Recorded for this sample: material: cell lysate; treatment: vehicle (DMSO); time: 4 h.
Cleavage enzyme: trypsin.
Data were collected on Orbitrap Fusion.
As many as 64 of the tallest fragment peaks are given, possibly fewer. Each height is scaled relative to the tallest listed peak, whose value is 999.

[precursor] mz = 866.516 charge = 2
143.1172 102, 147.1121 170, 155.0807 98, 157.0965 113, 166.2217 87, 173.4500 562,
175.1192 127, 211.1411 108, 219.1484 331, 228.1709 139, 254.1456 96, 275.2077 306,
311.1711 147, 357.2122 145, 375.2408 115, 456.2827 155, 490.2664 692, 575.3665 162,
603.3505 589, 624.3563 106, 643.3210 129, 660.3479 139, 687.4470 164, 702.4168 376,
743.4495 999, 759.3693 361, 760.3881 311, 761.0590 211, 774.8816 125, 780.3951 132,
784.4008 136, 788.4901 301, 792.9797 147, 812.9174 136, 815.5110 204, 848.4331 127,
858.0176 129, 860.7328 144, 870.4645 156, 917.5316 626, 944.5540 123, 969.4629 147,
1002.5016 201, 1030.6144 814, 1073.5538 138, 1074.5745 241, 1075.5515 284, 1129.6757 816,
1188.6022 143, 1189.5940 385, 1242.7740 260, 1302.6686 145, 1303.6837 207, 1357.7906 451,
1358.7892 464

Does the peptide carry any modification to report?
No.

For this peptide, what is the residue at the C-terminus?
Lysine (K).

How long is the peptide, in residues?
A total of 15 residues.

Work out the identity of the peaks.
147.1121: y1; 219.1484: a2; 228.1709: internal VK; 275.2077: y2; 357.2122: internal KDI; 375.2408: b3; 456.2827: internal VKDI; 490.2664: b4; 603.3505: b5; 687.4470: y6; 702.4168: b6; 743.4495: y13^2+; 788.4901: y7; 792.9797: y14^2+; 815.5110: b7; 858.0176: prec-NH3^2+; 917.5316: y8; 944.5540: b8; 1030.6144: y9; 1129.6757: y10; 1242.7740: y11; 1357.7906: y12; 1358.7892: y12 13C

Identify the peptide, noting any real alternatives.
FVKDIVIETAELVKK
Confidence: very high, 99%

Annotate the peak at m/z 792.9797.
It is y14^2+ at m/z 792.9797: the last 14 residues (VKDIVIETAELVKK), charge 2+.

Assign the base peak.
The peak at m/z 743.4495 belongs to y13^2+, i.e. the last 13 residues (KDIVIETAELVKK), charge 2+.